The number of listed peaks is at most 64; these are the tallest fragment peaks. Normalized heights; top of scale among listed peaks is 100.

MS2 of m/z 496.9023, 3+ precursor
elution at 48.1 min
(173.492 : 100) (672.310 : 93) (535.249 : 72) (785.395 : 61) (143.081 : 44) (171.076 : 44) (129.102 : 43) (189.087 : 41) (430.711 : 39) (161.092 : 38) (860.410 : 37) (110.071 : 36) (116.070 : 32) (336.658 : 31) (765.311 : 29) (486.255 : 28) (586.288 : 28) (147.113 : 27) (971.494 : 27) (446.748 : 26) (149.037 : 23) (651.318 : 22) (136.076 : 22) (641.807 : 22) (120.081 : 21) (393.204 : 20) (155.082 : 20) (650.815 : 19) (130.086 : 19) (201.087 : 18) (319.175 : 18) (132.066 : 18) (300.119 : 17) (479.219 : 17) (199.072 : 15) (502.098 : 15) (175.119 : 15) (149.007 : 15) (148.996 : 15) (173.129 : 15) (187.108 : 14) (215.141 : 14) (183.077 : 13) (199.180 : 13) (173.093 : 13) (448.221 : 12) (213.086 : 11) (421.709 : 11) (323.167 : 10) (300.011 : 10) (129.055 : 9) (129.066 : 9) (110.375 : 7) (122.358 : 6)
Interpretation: STEAESVLHSEGSR [99%]
Modified residues: none; Elemental formula: C59H97N19O26; Monoisotopic mass: 1487.6852 Da; Error: -0.1 ppm; Explained intensity: 50%; Bonds covered: 9 of 13; Precursor neutral mass: 1487.685 Da
Interpreted peaks:
110.07,imm(H)
161.09,a2
171.08,b2-H2O
173.09,internal-EA-CO
175.12,y1
183.08,internal-EA-H2O
187.11,internal-SV
189.09,b2
201.09,internal-EA
300.12,b3-H2O
319.18,y3
336.66,y6²⁺
393.20,y7²⁺
448.22,y4
486.26,y9²⁺
535.25,y5
586.29,y11²⁺
641.81,y12-H2O²⁺
650.82,y12²⁺
651.32,y12²⁺ 13C
672.31,y6
785.40,y7
971.49,y9

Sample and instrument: Sample organism: Homo sapiens. Experimental condition: material: immortalized podocytes, streptavidin pulldown. Enzymatic digestion was performed using trypsin. For these measurements the instrument was Orbitrap Fusion.